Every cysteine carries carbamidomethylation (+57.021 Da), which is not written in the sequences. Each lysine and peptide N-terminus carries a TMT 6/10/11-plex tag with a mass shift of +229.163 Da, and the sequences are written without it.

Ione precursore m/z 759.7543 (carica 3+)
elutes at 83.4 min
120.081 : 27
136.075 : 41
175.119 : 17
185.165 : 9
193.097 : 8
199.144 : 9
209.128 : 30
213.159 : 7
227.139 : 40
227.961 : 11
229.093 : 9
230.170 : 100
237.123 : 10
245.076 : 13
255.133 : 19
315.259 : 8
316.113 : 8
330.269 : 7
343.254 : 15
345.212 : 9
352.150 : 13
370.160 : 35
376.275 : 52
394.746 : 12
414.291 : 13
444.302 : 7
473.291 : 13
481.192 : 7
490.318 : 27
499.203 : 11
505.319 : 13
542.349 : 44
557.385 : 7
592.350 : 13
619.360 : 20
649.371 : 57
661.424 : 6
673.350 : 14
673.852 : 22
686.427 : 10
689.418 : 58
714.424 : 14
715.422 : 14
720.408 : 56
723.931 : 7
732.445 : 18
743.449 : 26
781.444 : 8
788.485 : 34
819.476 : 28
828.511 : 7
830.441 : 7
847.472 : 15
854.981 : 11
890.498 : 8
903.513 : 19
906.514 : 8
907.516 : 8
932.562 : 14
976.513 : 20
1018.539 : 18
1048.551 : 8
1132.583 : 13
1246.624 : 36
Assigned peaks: 376.275 y1 +K; 505.319 y2 +E; 592.350 y3 +S; 649.371 y4 +G; 720.408 y5 +A; 819.476 y6 +V; 932.562 y7 +L; 343.254 b1 +L; 414.291 b2 +A; 542.349 b3 +Q; 689.418 b4 +F; 788.485 b5 +V; 903.513 b6 +D; 1018.539 b7 +D; 1132.583 b9 +GG; 1246.624 b10 +N; 315.259 a1; 661.424 a4; 185.165 internal VL-CO; 213.159 internal VL; 229.093 internal GGN; 120.081 imm F; 230.170 tag ion
Candidates:
1) LAQFVDDGGNVLVAGSEK, 0.99
Modified residues: only the fixed ones; Formula: C95[13C]8H167N23[15N]2O32; Share of listed intensity explained: 52%; Bond coverage: 16 of 17; Source protein: Dolichyl-diphosphooligosaccharide--protein glycosyltransferase 48 kDa subunit (Ost48, Q24319); Protein's organism: Drosophila melanogaster; Stretches of unproven order: none

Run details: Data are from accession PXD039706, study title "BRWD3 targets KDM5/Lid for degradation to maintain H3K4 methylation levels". The analysed material came from Drosophila melanogaster. Experimental condition: material: embryos; time: 18-24 h after egg laying; extract: anti-HA immunoprecipitation; mixed conditions: BRWD3-HA IP and Oregon-R control IP, 3 replicates each. The protease used was trypsin. Spectra from Orbitrap Fusion, fragmentation method HCD.